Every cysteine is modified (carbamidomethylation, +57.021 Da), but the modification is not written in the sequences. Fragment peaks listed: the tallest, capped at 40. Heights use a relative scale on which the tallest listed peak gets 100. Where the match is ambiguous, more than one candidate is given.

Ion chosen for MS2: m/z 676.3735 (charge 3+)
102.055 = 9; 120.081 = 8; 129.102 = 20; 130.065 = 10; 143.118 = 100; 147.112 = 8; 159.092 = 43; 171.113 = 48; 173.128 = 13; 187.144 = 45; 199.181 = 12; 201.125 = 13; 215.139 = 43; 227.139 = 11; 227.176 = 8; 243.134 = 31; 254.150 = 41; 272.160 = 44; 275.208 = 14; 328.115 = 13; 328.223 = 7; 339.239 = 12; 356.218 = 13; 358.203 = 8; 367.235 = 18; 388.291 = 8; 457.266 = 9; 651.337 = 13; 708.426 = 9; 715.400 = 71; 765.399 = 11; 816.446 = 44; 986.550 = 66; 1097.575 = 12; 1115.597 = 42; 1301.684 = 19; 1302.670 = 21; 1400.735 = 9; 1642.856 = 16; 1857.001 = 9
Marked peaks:
147.112 y1
275.208 y2
388.291 y3
715.400 y6
358.203 y6 2+
816.446 y7
986.550 y9
1115.597 y10
1301.684 y11
651.337 y11 2+
1400.735 y12
765.399 y13 2+
1642.856 y14
1857.001 y16
171.113 b2
272.160 b3
129.102 y1-H2O
1097.575 y10-H2O
254.150 b3-H2O
367.235 b4-H2O
708.426 b7-H2O
143.118 a2
187.144 LT-CO internal
199.181 LI-CO internal
215.139 LT internal
227.176 LI internal
243.134 IE internal
328.115 PDD internal
328.223 LTL internal
356.218 LIE internal
457.266 TLIE internal
102.055 immonium E
159.092 immonium W
Peptide call: GLTLIEVWEGLTPDDIKK (almost certain)
Chemical formula: C93H151N21O29; Theoretical neutral mass: 2026.0987 Da; Precursor error: +0.0 ppm; Matched intensity: 91%; Source protein: Succinyl-CoA:3-ketoacid-coenzyme A transferase (oxct1a, Q6AZB2); Location: 490-507; Neutral mass: 2026.099 Da

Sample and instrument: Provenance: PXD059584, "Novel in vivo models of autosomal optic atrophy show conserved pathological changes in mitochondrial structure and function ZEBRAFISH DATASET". Sampled organism(s): Danio rerio. The protease used was trypsin. The instrument was Q Exactive. Multiply charged fragments may be listed at their singly charged m/z, since the data were charge-deconvoluted.